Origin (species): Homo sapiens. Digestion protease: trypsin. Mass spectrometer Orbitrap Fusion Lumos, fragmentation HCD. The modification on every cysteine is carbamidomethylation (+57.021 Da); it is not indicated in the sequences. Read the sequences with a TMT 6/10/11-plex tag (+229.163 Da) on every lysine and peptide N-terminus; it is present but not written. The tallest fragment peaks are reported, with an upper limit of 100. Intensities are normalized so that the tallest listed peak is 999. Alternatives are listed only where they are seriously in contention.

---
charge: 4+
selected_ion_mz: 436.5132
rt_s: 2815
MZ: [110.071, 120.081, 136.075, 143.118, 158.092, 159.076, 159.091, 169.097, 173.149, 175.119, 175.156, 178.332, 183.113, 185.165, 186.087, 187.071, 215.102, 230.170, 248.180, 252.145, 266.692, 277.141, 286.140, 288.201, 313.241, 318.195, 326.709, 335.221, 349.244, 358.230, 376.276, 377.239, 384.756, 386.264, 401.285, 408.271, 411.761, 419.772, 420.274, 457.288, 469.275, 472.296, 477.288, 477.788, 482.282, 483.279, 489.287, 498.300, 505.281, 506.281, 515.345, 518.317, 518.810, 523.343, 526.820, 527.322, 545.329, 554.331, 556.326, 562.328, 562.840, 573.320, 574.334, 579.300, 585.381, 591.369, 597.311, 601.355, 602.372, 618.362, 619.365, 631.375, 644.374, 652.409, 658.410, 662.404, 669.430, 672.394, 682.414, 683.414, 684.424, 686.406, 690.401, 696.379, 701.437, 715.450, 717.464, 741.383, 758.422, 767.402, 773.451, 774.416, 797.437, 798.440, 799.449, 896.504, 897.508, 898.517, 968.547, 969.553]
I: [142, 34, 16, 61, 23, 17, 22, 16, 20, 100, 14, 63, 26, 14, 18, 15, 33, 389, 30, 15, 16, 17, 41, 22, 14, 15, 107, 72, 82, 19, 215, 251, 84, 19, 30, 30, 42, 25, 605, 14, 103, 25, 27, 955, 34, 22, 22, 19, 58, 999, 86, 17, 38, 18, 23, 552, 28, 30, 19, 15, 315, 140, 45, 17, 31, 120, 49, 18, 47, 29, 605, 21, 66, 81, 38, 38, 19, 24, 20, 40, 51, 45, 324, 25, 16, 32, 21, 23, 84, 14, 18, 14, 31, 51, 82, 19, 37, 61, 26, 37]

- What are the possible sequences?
  FELAVDAVHRK (99%)

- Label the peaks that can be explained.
  b2 = 506.281; y6²⁺ = 477.788; y5²⁺ = 420.274; b3 = 619.365; y7²⁺ = 527.322; cleaved tag = 230.170; b4 = 690.401; y8²⁺ = 562.840; b1 = 377.239; y1 = 376.276; imm. H = 110.071; a3 = 591.369; y3-NH3²⁺ = 326.709; y6-NH3²⁺ = 469.275; y2-NH3 = 515.345; y4²⁺ = 384.756; a1 = 349.244; y3-NH3 = 652.409; y3²⁺ = 335.221; y5-NH3²⁺ = 411.761; internal AVD = 286.140; a4 = 662.404; y7-NH3²⁺ = 518.810; imm. F = 120.081; internal VD = 215.102; y8-NH3²⁺ = 554.331; b4-H2O = 672.394; y3 = 669.430; b3-H2O = 601.355; y7-H2O²⁺ = 518.317; internal DA-CO = 159.076; y2²⁺ = 266.692; internal DA = 187.071

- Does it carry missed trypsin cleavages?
  The number of missed sites is 1: after R10.

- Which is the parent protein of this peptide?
  Ataxin-2-like protein (ATXN2L, Q8WWM7), residues 156 to 166.

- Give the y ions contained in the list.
  y1, y2, y3, y4, y5, y6, y7 and y8.